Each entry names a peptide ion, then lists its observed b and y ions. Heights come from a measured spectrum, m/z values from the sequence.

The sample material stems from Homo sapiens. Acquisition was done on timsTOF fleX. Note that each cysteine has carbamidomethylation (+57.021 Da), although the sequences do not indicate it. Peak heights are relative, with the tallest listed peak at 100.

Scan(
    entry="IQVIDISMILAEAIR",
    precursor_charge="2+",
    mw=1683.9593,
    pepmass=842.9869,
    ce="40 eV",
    peaks={242.15: (79, "b2"), 341.22: (50, "b3"), 454.30: (30, "b4"), 488.28: (23, "y4"), 559.32: (94, "y5"), 569.33: (62, "b5"), 672.40: (52, "y6"), 682.41: (74, "b6"), 769.45: (38, "b7"), 785.49: (52, "y7"), 900.49: (47, "b8"), 916.53: (34, "y8"), 1003.56: (100, "y9"), 1116.64: (39, "y10"), 1126.65: (28, "b10"), 1231.67: (9, "y11"), 1344.76: (34, "y12"), 1443.82: (9, "y13")}
)

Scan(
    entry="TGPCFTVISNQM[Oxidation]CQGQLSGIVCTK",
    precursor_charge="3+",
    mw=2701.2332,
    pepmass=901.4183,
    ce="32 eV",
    peaks={248.16: (12, "y2"), 408.19: (39, "y3"), 416.16: (9, "b4"), 503.27: (12, "y9²⁺"), 507.26: (86, "y4"), 531.78: (32, "y10²⁺"), 563.23: (27, "b5"), 595.81: (33, "y11²⁺"), 620.34: (8, "y5"), 664.28: (19, "b6"), 675.83: (46, "y12²⁺"), 677.37: (40, "y6"), 749.35: (50, "y13²⁺"), 763.34: (27, "b7"), 764.40: (100, "y7"), 813.38: (26, "y14²⁺"), 870.40: (24, "y15²⁺"), 876.43: (96, "b8"), 877.48: (42, "y8"), 913.91: (66, "y16²⁺"), 963.46: (23, "b9"), 970.46: (88, "y17²⁺"), 1005.54: (15, "y9"), 1019.99: (32, "y18²⁺"), 1062.56: (54, "y10"), 1070.51: (16, "y19²⁺"), 1077.50: (17, "b10"), 1144.05: (15, "y20²⁺"), 1190.62: (30, "y11"), 1205.56: (13, "b11"), 1350.65: (19, "y12"), 1352.60: (24, "b12"), 1497.69: (8, "y13")}
)

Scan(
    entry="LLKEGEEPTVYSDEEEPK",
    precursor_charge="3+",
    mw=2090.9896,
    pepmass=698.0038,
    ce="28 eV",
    peaks={417.18: (64, "y7²⁺"), 448.74: (91, "b8²⁺"), 498.71: (100, "y8²⁺"), 670.38: (29, "b6"), 746.32: (53, "y6"), 833.35: (52, "y7"), 924.92: (69, "b16²⁺"), 933.42: (58, "y16²⁺"), 996.42: (55, "y8"), 1096.59: (40, "b10")}
)

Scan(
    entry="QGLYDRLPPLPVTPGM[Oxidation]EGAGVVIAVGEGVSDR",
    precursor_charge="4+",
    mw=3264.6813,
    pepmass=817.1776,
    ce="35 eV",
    peaks={377.18: (27, "y3"), 533.27: (40, "y5"), 577.32: (65, "b10²⁺"), 625.85: (100, "b11²⁺"), 629.34: (96, "y13²⁺"), 662.31: (65, "y6"), 719.33: (70, "y7"), 725.91: (51, "b13²⁺"), 818.40: (27, "y8"), 846.45: (25, "b7"), 889.44: (50, "y9"), 958.97: (44, "y20²⁺"), 1002.52: (64, "y10"), 1033.52: (71, "b20²⁺"), 1057.03: (47, "y22²⁺"), 1083.06: (51, "b21²⁺"), 1101.59: (56, "y11"), 1132.59: (45, "b22²⁺"), 1153.64: (37, "b10"), 1189.13: (50, "b23²⁺"), 1224.65: (55, "b24²⁺"), 1257.68: (23, "y13"), 1302.70: (37, "b26²⁺")}
)